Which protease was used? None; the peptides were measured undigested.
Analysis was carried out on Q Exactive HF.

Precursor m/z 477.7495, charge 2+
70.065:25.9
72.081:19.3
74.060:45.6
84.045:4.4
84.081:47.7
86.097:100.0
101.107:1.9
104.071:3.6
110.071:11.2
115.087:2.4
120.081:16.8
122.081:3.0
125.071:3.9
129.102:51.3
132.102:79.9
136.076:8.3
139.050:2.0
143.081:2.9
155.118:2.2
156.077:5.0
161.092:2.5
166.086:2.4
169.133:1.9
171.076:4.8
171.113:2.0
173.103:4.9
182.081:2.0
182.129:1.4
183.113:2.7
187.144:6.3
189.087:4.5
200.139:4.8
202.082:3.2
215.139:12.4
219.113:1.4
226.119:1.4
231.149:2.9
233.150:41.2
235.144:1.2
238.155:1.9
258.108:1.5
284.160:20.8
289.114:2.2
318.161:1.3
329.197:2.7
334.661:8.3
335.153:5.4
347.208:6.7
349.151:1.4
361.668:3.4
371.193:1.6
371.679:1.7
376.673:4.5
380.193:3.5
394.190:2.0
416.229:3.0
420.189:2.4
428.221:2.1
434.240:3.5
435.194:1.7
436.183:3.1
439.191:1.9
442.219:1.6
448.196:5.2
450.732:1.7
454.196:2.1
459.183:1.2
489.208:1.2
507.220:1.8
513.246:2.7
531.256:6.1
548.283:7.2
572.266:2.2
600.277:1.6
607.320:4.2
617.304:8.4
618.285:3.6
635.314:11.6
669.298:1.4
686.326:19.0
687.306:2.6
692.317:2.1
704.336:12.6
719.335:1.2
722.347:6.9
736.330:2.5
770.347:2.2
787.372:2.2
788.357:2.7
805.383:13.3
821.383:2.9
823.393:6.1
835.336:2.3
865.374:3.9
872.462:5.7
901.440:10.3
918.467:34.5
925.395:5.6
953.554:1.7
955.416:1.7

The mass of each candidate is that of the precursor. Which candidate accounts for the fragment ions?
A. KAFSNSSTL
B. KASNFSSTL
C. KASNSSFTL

(A)
The number of matched b and y ions is 10 for A, 8 for B and 5 for C.

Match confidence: confident
Assigned peaks: 86.097: Imm-L/I, 132.102: y1, 84.081: Imm-K-NH3, 74.060: Imm-T, 233.150: y2, 120.081: Imm-F, 805.383: b8-H2O, 704.336: b7-H2O, 215.139: y2-H2O, 635.314: b6, 617.304: b6-H2O, 548.283: b5, 722.347: b7, 347.208: b3, 823.393: b8, 531.256: b5-NH3, 200.139: b2, 171.076: internal-ST-H2O, 189.087: internal-ST, 607.320: a6, 618.285: b6-NH3, 434.240: b4, 202.082: internal-SN, 436.183: internal-FSNS, 416.229: b4-H2O, 329.197: b3-H2O, 183.113: b2-NH3, 161.092: internal-ST-CO, 420.189: internal-AFSN, 289.114: internal-SNS, 101.107: a1, 182.129: b2-H2O, 349.151: internal-FSN, 219.113: internal-AF, 318.161: b6++